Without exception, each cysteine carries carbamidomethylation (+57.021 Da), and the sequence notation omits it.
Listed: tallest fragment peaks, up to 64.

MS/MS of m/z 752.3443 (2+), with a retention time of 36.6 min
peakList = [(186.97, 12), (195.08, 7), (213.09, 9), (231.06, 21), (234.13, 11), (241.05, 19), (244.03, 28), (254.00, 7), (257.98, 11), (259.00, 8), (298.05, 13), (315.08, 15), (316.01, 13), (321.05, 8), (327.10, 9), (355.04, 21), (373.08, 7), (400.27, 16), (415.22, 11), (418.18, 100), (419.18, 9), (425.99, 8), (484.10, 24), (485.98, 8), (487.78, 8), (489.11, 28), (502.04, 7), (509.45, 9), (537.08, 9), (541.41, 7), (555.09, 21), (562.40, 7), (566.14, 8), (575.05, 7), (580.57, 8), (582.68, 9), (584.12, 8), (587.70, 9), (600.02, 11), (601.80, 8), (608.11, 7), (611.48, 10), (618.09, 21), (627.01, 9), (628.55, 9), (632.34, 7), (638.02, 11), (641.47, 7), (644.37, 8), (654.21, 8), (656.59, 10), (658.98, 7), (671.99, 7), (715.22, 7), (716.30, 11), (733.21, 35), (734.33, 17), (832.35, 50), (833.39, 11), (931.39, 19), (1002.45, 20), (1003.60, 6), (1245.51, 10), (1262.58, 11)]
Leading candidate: EEGGEAVVDEAPSSK (near certain)
Modifications: none; Molecular formula: C61H98N16O28; Theoretical neutral mass: 1502.6736 Da; Precursor mass error: +0.3 ppm; Cleavages seen: 12 of 14; Measured neutral mass: 1502.674 Da; Order taken from the database: S14-K15
Labelled peaks:
y2: 234.13
y3: 321.05
y4: 418.18
y5: 489.11
y6: 618.09
y7: 733.21
y8: 832.35
y9: 931.39
y10: 1002.45
y11++: 566.14
y13: 1245.51
b2: 259.00
b3: 316.01
b4: 373.08
b5: 502.04
y7-H2O: 715.22
b2-H2O: 241.05
b3-H2O: 298.05
b4-H2O: 355.04
b5-H2O: 484.10
b6-H2O: 555.09
b7-H2O: 654.21
a2: 231.06
y4 isotope: 419.18
y7 isotope: 734.33
y8 isotope: 833.39
y10 isotope: 1003.60

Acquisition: The analysed material came from Arabidopsis thaliana. Experimental condition: material: inflorescence. For digestion, trypsin was used. Fragment spectra were generated by HCD and measured on Orbitrap Fusion. Low-resolution MS/MS; allow 0.5 m/z on fragment masses.